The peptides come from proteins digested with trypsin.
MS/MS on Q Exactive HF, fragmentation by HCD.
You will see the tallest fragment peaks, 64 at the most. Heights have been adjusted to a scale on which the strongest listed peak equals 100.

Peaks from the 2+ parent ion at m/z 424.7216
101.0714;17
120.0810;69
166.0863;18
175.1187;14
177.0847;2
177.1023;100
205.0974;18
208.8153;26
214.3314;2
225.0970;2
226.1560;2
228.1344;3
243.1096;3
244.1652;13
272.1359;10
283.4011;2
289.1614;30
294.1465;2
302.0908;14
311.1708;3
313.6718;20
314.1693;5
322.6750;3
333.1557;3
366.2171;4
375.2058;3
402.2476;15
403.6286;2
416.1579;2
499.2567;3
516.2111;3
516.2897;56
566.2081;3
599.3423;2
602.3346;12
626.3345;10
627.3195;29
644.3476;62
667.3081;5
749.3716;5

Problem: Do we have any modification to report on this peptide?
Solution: Modifications to report: none.

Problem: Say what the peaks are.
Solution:
175.1187,y1 +R
289.1614,y2 +N
402.2476,y3 +I
516.2897,y4 +N
644.3476,y5 +Q
322.6750,y5 2+
205.0974,b2 +GF
333.1557,b3 +Q
272.1359,y2-NH3
499.2567,y4-NH3
627.3195,y5-NH3
177.1023,a2
228.1344,internal NI
243.1096,internal QN
101.0714,Q immonium
120.0810,F immonium

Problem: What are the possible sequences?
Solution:
  GFQNINR [high]

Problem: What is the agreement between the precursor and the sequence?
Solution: With a calculated m/z of 424.7223, the error comes to -1.7 ppm.